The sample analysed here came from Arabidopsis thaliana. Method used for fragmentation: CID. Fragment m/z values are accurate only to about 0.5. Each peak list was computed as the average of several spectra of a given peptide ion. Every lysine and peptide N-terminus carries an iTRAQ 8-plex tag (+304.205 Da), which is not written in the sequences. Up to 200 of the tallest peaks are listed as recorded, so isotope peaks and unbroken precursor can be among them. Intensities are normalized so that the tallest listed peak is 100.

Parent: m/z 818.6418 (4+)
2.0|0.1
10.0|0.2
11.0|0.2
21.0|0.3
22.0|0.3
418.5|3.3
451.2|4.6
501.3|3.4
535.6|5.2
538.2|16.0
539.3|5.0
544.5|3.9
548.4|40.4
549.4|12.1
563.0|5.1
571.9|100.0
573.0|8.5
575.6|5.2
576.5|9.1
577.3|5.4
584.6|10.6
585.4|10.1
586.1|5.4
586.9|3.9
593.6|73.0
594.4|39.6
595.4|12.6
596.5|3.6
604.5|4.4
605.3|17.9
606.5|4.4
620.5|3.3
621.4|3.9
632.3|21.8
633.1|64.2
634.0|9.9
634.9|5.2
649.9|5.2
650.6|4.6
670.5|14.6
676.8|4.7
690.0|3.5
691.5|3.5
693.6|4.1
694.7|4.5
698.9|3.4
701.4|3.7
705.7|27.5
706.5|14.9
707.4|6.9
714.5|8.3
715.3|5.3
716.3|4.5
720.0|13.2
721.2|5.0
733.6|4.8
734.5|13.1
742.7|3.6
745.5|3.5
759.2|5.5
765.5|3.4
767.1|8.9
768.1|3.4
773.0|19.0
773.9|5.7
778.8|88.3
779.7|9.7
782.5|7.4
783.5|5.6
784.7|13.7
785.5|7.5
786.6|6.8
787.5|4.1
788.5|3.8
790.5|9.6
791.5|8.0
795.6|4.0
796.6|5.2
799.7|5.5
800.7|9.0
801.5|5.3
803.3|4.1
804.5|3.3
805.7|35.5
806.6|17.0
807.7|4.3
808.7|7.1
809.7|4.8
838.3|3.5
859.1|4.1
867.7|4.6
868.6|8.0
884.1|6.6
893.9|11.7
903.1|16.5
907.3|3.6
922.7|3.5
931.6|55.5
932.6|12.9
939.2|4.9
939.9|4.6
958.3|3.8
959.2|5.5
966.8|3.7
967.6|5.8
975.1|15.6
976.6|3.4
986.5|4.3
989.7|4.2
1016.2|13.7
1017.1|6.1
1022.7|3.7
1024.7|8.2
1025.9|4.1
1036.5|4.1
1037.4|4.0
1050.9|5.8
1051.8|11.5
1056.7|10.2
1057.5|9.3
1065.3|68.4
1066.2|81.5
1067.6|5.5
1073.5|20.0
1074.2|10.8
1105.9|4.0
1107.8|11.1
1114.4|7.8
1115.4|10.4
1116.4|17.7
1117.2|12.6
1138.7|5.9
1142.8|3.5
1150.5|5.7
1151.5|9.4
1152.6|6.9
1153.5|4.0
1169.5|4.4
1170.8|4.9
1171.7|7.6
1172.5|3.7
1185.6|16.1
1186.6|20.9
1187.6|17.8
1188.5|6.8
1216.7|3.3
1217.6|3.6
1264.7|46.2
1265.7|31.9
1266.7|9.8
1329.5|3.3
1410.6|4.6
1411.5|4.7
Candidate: M[Oxidation]YQGGEAGGPAAGGM[Oxidation]DEDVPPSAGGAGPK (firm, 99%)
Formula: C123[13C]14H215N37[15N]2O49S2 | Order taken from the database: M1-Q3, G4-E6, A7-G9, P10-A12, G14-D18, P20-A23, G25-A26
Fragment matches: 571.9 (y10^2) | 1065.3 (b19^2) | 931.6 (y17^2) | 1264.7 (y26^2) | 548.4 (y2) | 605.3 (y3) | 903.1 (y16^2) | 1016.2 (b18^2) | 734.5 (b13^2 or y13-H2O^2) | 549.4 (y2 M+1) | 893.9 (b16^2 or y16-H2O^2) | 1056.7 (b19-H2O^2) | 790.5 (y6) | 1171.7 (b9) | 733.6 (y5) | 451.2 (y1) | 986.5 (b6)